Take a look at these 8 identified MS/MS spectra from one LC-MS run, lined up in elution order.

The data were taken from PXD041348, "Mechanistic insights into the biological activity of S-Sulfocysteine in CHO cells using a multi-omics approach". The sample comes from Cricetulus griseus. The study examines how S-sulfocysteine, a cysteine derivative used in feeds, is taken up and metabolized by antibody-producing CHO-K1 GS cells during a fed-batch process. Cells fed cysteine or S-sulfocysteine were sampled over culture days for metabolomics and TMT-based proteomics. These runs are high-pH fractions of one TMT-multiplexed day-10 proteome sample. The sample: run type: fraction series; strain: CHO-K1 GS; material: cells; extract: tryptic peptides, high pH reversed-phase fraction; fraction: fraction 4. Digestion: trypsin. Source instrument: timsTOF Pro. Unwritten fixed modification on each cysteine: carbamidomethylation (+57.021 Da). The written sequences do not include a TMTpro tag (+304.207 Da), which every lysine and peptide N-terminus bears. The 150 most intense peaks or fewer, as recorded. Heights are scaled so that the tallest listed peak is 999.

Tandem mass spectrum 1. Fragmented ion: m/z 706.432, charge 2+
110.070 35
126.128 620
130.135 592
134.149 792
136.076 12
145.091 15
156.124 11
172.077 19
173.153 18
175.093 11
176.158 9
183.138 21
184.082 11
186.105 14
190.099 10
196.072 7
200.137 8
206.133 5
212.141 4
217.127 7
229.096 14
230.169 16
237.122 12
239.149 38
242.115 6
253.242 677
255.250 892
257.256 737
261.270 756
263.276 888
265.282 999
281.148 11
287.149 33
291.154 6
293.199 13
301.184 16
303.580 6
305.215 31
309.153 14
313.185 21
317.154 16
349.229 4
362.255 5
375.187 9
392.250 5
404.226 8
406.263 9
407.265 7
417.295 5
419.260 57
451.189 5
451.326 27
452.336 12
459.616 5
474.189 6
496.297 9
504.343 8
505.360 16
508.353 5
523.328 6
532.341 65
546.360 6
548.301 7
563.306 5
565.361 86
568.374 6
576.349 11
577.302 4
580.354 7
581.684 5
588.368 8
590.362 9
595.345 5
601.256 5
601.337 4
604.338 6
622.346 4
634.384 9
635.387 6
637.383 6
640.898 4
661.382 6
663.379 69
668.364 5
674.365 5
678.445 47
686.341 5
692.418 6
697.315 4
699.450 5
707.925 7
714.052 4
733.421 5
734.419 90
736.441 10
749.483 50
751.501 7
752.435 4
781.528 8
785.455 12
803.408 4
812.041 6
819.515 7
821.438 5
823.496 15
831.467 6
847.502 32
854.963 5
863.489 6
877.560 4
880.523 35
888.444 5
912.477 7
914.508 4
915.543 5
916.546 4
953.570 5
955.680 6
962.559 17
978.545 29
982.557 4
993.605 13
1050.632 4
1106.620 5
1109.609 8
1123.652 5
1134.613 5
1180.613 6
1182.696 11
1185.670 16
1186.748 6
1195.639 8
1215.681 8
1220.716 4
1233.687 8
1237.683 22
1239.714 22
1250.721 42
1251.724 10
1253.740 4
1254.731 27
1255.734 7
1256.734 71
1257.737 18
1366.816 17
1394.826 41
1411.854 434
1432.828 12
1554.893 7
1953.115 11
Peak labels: 565.36 is y2, 678.45 is y3, 749.48 is y4, 880.52 is y5, 993.61 is y6, 419.26 is b1, 532.34 is b2, 663.38 is b3, 734.42 is b4, 847.50 is b5, 863.49 is y5-NH3, 504.34 is a2, 1411.85 is parent, 305.22 is tag ion, 126.13 is reporter, 130.14 is reporter, 134.15 is reporter
ID: NLMALNK (prob. 90%)
Chemical formula: C50[13C]14H112N12[15N]4O16S
Calculated mass: 1410.8514 Da
Backbone bonds with an ion: 5 of 6
Organism: Cricetulus griseus
Precursor neutral mass: 1410.849 Da

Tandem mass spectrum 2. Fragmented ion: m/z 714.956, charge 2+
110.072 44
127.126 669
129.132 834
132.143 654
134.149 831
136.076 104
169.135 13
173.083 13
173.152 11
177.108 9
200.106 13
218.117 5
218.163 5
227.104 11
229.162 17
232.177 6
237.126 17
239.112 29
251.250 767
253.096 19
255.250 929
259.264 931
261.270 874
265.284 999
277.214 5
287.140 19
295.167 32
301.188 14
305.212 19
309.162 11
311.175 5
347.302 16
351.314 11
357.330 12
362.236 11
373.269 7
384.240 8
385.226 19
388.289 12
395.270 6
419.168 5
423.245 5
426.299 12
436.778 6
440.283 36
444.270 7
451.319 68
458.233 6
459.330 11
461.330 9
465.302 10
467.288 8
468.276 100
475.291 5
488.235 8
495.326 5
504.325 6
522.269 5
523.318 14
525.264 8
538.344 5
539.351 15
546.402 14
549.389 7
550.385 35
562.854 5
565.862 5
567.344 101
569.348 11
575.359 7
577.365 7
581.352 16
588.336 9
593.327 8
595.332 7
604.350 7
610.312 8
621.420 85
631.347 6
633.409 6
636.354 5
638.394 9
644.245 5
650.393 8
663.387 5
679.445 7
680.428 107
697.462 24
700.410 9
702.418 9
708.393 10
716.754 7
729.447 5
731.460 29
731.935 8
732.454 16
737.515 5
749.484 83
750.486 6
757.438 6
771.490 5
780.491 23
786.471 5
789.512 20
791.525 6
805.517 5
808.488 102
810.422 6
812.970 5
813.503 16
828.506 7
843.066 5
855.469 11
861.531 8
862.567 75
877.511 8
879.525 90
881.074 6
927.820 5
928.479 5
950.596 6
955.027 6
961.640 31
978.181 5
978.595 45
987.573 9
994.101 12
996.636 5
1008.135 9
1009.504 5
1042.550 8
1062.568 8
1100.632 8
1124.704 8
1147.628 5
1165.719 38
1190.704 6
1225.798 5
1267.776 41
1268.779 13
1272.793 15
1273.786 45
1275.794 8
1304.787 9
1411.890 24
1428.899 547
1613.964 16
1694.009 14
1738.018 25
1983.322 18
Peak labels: 451.32 is y1, 550.39 is y2, 621.42 is y3, 749.48 is y4, 862.57 is y5, 961.64 is y6, 468.28 is b1, 567.34 is b2, 680.43 is b3, 808.49 is b4, 879.53 is b5, 978.60 is b6, 732.45 is y4-NH3, 440.28 is a1, 539.35 is a2, 780.49 is a4, 950.60 is a6, 1428.90 is parent, 136.08 is Y immonium, 305.21 is tag ion, 127.13 is reporter, 129.13 is reporter, 132.14 is reporter, 134.15 is reporter, 750.49 is y4 isotope
ID: YVLQAVK (prob. 99%)
Chemical formula: C55[13C]14H115N11[15N]4O16
Calculated mass: 1427.8997 Da
Backbone bonds with an ion: 6 of 6
Organism: Cricetulus griseus
Precursor neutral mass: 1427.897 Da

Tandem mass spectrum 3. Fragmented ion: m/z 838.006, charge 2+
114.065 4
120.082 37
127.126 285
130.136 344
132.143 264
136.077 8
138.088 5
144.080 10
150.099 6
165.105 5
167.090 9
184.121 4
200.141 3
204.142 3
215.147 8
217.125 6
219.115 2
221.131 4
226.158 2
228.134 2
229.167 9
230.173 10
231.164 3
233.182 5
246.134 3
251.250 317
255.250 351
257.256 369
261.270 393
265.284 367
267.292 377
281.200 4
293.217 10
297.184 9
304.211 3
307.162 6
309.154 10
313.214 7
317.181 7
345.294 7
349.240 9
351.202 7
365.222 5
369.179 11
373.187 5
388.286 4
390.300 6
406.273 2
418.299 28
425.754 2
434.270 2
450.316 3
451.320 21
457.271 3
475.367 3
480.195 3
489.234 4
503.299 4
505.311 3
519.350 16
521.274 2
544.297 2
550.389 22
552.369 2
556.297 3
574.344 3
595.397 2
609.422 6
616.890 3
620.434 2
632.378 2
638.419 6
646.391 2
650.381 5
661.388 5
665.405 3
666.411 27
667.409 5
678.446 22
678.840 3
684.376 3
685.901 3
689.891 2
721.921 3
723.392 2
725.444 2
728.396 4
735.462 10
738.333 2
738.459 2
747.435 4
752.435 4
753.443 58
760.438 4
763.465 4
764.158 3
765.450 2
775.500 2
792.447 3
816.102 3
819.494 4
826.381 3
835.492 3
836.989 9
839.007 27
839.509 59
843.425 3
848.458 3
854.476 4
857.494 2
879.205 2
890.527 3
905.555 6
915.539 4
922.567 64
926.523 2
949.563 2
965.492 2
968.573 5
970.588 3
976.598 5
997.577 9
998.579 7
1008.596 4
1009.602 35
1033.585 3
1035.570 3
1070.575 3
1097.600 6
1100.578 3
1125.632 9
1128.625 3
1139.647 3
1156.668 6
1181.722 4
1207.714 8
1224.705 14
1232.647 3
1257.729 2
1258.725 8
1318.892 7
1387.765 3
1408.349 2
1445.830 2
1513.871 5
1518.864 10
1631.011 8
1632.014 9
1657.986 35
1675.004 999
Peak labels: 451.32 is y1, 550.39 is y2, 678.45 is y3, 922.57 is y5, 1009.60 is y6, 505.31 is y6++, 1156.67 is y7, 1257.73 is y8, 418.30 is b1, 519.35 is b2, 666.41 is b3, 753.44 is b4, 997.58 is b6, 1125.63 is b7, 1224.71 is b8, 1139.65 is y7-NH3, 390.30 is a1, 638.42 is a3, 1675.00 is parent, 120.08 is F immonium, 127.13 is reporter, 130.14 is reporter, 132.14 is reporter, 667.41 is b3 isotope, 998.58 is b6 isotope
ID: LTFSPFQVK (prob. 90%)
Chemical formula: C68[13C]14H129N13[15N]4O19
Calculated mass: 1674.0002 Da
Backbone bonds with an ion: 7 of 8
Precursor neutral mass: 1673.997 Da

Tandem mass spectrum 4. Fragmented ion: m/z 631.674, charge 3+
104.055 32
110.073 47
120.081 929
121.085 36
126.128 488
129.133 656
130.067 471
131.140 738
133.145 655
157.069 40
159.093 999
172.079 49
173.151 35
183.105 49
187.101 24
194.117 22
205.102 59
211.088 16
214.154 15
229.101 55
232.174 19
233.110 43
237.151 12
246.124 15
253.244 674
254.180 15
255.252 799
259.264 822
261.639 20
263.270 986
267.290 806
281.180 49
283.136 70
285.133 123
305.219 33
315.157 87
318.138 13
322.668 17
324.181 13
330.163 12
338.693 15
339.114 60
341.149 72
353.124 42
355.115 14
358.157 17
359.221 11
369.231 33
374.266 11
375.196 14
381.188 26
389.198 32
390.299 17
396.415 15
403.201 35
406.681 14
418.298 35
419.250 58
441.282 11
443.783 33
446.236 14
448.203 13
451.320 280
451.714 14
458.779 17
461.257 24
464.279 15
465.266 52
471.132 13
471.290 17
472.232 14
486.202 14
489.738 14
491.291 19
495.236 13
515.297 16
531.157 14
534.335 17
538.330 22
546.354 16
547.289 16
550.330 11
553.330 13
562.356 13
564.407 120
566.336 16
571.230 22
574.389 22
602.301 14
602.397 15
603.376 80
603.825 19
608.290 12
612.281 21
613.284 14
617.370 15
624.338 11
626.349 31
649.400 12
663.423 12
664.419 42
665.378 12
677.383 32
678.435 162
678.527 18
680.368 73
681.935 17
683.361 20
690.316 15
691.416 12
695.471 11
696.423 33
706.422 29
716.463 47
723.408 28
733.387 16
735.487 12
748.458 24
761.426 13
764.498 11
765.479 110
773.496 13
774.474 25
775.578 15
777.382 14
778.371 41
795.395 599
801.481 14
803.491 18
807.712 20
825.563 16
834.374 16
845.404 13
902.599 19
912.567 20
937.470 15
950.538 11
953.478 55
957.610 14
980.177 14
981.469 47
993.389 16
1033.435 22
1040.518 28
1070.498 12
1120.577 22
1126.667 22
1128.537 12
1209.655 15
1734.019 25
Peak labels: 451.32 is y1, 564.41 is y2, 678.44 is y3, 765.48 is y4, 419.25 is b1, 566.34 is b2, 680.37 is b3, 795.40 is b4, 981.47 is b5, 1128.54 is b6, 748.46 is y4-NH3, 777.38 is b4-H2O, 778.37 is b4-NH3, 538.33 is a2, 953.48 is a5, 120.08 is F immonium, 159.09 is W immonium, 126.13 is reporter, 129.13 is reporter, 131.14 is reporter, 133.15 is reporter, 121.09 is F immonium isotope
ID: NFNDWFSNIK (prob. 99%)
Chemical formula: C76[13C]14H131N17[15N]4O23
Calculated mass: 1892.0078 Da
Backbone bonds with an ion: 9 of 9
Precursor neutral mass: 1892.000 Da

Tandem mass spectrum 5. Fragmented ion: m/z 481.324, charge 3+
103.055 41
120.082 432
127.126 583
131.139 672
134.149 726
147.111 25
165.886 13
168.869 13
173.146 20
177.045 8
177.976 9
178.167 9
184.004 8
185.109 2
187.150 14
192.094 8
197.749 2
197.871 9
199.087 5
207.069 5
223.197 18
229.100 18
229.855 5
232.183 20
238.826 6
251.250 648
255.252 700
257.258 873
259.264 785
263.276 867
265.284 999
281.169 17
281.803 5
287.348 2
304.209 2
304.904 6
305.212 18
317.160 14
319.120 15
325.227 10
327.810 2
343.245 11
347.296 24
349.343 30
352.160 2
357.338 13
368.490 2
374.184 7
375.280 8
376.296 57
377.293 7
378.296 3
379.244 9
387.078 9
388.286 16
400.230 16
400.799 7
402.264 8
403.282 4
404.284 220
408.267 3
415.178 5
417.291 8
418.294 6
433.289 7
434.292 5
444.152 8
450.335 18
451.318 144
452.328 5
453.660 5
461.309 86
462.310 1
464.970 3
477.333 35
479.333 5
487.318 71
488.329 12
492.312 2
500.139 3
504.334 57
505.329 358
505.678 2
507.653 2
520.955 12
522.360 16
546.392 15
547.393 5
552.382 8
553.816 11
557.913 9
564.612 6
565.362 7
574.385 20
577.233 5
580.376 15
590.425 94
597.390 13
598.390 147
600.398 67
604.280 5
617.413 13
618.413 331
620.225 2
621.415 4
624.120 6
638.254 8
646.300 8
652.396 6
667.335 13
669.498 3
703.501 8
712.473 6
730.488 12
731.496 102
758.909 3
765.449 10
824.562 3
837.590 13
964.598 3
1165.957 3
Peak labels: 451.32 is y1, 598.39 is y2, 824.56 is y4, 404.28 is b1, 505.33 is b2, 618.41 is b3, 731.50 is b4, 580.38 is y2-H2O, 487.32 is b2-H2O, 600.40 is b3-H2O, 477.33 is a2, 703.50 is a4, 120.08 is F immonium, 305.21 is tag ion, 127.13 is reporter, 131.14 is reporter, 134.15 is reporter
ID: VTLLLFK (prob. 85%) / VTLIIFK (prob. 10%)
Chemical formula: C58[13C]14H122N10[15N]4O15
Calculated mass: 1440.9565 Da
Backbone bonds with an ion: 6 of 6
Precursor neutral mass: 1440.950 Da

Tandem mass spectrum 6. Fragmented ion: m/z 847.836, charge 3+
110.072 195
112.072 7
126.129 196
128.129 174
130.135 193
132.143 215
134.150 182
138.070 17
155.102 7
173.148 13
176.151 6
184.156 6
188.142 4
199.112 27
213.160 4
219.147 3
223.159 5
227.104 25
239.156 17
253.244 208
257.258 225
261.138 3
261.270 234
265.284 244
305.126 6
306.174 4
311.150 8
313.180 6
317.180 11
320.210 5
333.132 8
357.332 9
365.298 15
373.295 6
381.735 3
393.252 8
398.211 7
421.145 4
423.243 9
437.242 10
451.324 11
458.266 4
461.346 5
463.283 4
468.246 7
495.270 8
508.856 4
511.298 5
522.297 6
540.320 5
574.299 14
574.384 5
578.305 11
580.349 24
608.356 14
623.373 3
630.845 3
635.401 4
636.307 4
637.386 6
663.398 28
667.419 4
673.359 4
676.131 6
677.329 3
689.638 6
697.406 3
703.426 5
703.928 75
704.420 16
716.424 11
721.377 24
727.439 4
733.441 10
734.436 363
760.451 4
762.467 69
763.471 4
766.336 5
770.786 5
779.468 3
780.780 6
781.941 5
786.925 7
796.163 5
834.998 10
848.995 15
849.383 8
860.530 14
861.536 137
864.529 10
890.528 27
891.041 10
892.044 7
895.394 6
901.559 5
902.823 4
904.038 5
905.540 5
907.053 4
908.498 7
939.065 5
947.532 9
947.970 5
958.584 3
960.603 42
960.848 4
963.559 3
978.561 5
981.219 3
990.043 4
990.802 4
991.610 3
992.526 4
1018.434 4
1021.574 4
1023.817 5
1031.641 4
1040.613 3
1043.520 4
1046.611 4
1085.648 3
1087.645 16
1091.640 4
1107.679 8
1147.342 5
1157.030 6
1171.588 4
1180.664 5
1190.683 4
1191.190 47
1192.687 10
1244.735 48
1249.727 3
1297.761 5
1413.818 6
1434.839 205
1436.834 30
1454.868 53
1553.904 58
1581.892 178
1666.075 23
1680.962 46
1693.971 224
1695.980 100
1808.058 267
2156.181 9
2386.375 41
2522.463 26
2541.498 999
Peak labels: 451.32 is y1, 637.39 is y3, 734.44 is y4, 960.60 is y6, 1107.68 is y7, 1244.74 is y8, 1454.87 is y10, 1680.96 is y12, 890.53 is y13++, 463.28 is b2, 663.40 is b4, 762.47 is b5, 861.54 is b6, 958.58 is b7, 1297.76 is b10, 1434.84 is b11, 1581.89 is b12, 1808.06 is b14, 716.42 is y4-H2O, 635.40 is a4, 1553.90 is a12, 2541.50 is parent, 437.24 is int. PEPL, 495.27 is int. PLHF, 574.30 is int. PEPLH, 608.36 is int. PLHFL, 110.07 is H immonium, 126.13 is reporter, 128.13 is reporter, 130.14 is reporter, 132.14 is reporter, 134.15 is reporter, 763.47 is b5 isotope
ID: GTSIVVPEPLHFLLPGEK (prob. 99%)
Chemical formula: C107[13C]14H195N23[15N]4O31
Calculated mass: 2540.4863 Da
Backbone bonds with an ion: 12 of 17
Organism: Cricetulus griseus
Precursor neutral mass: 2540.486 Da

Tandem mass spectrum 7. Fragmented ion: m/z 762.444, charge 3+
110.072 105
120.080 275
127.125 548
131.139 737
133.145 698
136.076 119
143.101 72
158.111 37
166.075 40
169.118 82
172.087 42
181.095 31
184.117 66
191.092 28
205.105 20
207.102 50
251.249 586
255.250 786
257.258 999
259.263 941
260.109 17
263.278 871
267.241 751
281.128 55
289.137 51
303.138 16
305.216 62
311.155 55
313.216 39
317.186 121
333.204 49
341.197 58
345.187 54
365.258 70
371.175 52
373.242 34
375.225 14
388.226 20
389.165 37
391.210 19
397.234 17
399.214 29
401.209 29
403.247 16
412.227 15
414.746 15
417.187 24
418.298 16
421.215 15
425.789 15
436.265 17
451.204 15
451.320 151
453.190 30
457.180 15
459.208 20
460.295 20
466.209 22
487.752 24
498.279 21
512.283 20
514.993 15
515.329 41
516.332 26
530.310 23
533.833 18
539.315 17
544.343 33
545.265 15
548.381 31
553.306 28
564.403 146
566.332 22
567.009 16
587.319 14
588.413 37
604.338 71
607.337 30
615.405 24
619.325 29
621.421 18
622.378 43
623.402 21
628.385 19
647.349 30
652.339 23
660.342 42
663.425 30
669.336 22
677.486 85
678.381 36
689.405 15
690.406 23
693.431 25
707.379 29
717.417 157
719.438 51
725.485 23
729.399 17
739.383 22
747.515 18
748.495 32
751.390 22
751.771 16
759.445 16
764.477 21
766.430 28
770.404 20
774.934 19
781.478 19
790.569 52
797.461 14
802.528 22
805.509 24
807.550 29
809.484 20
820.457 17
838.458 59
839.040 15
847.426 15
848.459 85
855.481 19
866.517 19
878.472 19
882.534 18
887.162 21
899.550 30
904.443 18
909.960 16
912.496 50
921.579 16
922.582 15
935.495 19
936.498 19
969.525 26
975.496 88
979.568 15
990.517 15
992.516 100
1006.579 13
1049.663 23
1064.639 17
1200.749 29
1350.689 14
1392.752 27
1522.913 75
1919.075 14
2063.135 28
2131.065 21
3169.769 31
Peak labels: 451.32 is y1, 564.40 is y2, 677.49 is y3, 790.57 is y4, 1049.66 is y6, 719.44 is y10++, 604.34 is b3, 717.42 is b4, 848.46 is b5, 935.50 is b6, 992.52 is b7, 587.32 is b3-NH3, 975.50 is b7-NH3, 305.22 is tag ion, 127.13 is reporter, 131.14 is reporter, 133.15 is reporter, 936.50 is b6 isotope
ID: QNGLMSGLMQMLLLK (prob. 90%)
Chemical formula: C88[13C]14H179N21[15N]4O26S3
Calculated mass: 2284.2966 Da
Backbone bonds with an ion: 10 of 14
Organism: Cricetulus griseus
Precursor neutral mass: 2284.310 Da

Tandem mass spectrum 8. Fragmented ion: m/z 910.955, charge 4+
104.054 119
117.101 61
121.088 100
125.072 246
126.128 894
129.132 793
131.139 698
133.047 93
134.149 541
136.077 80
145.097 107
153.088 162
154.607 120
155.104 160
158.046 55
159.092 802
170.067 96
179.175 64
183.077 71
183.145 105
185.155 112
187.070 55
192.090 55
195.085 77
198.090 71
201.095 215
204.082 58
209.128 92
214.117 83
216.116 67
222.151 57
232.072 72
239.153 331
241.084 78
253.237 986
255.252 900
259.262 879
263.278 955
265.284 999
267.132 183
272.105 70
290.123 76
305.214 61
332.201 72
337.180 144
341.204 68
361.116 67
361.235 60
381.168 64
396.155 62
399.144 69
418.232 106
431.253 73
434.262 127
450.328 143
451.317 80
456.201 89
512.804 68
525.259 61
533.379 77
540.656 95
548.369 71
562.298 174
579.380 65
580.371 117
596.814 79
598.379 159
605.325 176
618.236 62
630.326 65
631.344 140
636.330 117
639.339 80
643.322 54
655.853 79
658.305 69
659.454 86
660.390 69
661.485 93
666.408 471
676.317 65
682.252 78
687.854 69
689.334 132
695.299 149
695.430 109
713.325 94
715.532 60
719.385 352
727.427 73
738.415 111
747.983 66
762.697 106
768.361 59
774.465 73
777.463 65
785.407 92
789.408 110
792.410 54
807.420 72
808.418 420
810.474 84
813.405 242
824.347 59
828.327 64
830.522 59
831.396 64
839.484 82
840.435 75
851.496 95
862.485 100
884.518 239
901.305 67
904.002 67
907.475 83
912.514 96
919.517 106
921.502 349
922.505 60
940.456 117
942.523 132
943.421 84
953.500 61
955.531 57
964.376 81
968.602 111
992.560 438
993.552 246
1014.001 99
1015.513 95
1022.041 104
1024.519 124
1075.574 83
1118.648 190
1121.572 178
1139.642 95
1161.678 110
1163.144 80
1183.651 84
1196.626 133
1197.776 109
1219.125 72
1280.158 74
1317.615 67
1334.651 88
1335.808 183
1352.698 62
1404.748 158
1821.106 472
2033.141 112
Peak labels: 451.32 is y1, 579.38 is y2, 666.41 is y3, 884.52 is y5, 434.26 is b1, 636.33 is b3, 808.42 is b5, 921.50 is b6, 992.56 is b7, 1121.57 is b8, 1014.00 is y15-H2O++, 719.39 is b4-H2O, 1334.65 is b10-H2O, 361.12 is int. EAC, 713.33 is int. PWTAEQ, 104.05 is M immonium, 159.09 is W immonium, 305.21 is tag ion, 126.13 is reporter, 129.13 is reporter, 131.14 is reporter, 134.15 is reporter, 922.51 is b6 isotope
ID: EAMTAIAEACMLPWTAEQVMSMAFSQK (prob. 90%)
Chemical formula: C146[13C]14H256N34[15N]4O47S5
Calculated mass: 3639.7765 Da
Backbone bonds with an ion: 10 of 26
Organism: Cricetulus griseus
Precursor neutral mass: 3639.791 Da